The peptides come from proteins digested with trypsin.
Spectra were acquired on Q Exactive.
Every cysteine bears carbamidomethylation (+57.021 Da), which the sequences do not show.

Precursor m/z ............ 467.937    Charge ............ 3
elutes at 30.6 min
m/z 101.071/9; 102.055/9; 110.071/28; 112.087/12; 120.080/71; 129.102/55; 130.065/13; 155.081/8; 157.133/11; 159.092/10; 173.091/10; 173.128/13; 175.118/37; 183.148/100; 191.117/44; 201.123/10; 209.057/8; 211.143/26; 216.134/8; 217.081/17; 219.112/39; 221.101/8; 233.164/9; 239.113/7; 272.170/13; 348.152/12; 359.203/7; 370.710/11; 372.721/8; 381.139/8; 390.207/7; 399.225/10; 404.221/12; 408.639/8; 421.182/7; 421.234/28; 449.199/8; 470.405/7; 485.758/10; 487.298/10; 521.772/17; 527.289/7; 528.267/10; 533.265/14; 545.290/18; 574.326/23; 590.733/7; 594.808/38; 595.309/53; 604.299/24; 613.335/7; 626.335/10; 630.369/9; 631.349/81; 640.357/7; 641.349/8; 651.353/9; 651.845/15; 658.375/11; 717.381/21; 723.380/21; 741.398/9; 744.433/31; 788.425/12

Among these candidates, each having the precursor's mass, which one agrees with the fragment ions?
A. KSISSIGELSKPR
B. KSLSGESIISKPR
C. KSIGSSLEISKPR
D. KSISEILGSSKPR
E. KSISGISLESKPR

Selected: D, KSISEILGSSKPR. Per candidate, the matched b and y ions number 4 for A, 4 for B, 4 for C, 10 for D and 4 for E.

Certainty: 0.99
Annotation:
y(1)	175.118
y(2)	272.170
y(4)	487.298
y(5)	574.326
y(6)	631.349
y(7)	744.433
y(7) 2+	372.721
b(2)	216.134
b(5)	545.290
b(6)	658.375
y(6)-H2O	613.335
b(4)-NH3	399.225
b(5)-NH3	528.267
b(6)-H2O	640.357
b(6)-NH3	641.349
Imm-E	102.055
Imm-R-NH3	112.087